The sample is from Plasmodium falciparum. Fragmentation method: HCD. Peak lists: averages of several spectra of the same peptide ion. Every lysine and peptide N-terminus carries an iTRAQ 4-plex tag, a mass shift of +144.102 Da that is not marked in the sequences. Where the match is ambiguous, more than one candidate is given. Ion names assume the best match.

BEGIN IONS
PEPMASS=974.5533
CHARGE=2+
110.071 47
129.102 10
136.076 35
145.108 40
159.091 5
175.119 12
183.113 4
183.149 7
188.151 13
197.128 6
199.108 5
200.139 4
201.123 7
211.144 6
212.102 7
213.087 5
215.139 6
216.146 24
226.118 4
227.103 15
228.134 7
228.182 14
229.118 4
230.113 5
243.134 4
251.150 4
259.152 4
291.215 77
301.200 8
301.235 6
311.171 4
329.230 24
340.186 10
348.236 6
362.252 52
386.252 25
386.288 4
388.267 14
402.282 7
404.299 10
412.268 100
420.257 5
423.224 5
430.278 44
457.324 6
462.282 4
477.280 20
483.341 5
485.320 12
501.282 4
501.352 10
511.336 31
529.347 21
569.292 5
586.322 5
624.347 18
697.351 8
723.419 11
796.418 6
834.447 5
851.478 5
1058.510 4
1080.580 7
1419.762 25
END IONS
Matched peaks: y1 +K = 291.215; y2 +A = 362.252; y3 +D = 477.280; y4 +F = 624.347; y5 +V = 723.419; y6 +Q = 851.478; y8 +TQ = 1080.580; y11 +PEL = 1419.762; b1 +A = 216.146; b2 +L = 329.230; b3 +T = 430.278; b4 +V = 529.347; y6-NH3 = 834.447; b3-H2O = 412.268; b4-H2O = 511.336; a1 = 188.151; a2 = 301.235; a3 = 402.282; a4 = 501.352; internal-TV-H2O = 183.113; internal-VP = 197.128; internal-PE-CO = 199.108; internal-QV-CO = 200.139; internal-TV = 201.123; internal-TQ-H2O = 212.102; internal-LT = 215.139; internal-PE = 227.103; internal-QV = 228.134; internal-TQ = 230.113; internal-EL = 243.134; internal-PEL = 340.186; internal-PELTQ = 569.292; internal-PELTQQ = 697.351; cleaved tag = 145.108
First choice: ALTVPELTQQVFDAK (very strong, 99%)
PTMs: only the fixed ones
Stretches of unproven order: P5-L7, T8-Q9